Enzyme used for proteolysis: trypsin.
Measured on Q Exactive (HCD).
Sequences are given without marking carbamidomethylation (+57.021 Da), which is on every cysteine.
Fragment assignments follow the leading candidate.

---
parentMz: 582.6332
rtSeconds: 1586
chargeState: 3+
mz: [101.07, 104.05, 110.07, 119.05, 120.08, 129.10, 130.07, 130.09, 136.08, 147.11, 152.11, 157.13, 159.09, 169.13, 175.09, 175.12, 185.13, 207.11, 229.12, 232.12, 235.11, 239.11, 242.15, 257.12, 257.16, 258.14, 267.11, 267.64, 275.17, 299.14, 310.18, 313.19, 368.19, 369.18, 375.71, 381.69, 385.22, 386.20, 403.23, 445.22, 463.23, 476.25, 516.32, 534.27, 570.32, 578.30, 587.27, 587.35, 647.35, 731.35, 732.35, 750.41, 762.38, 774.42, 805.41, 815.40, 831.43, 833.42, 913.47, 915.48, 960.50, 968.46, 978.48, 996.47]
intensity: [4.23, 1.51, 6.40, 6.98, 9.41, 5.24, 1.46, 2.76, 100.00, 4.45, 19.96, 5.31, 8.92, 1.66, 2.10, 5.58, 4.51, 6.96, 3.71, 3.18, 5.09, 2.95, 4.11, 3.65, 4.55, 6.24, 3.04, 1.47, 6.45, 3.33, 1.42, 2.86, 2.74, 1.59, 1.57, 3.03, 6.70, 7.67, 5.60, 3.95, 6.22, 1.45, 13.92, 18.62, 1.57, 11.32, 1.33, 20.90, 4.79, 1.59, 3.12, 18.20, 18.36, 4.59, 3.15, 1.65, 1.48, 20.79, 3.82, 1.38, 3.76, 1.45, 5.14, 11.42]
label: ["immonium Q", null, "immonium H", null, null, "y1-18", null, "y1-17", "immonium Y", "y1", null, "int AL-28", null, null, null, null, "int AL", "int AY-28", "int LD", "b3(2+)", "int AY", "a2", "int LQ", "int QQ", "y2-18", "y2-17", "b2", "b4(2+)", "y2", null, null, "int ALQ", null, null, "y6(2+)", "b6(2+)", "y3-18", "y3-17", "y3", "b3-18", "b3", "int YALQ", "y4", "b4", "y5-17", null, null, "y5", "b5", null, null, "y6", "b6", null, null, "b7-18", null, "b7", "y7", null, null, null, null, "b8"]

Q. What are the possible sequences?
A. {"HEK(+68.03)ALDAYYALQQK": "very high"}

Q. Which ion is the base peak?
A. The ion observed at m/z 136.08 is immonium Y. It represents the immonium ion of tyrosine.

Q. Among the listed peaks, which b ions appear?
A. b2, b3, b4, b5, b6, b7 and b8.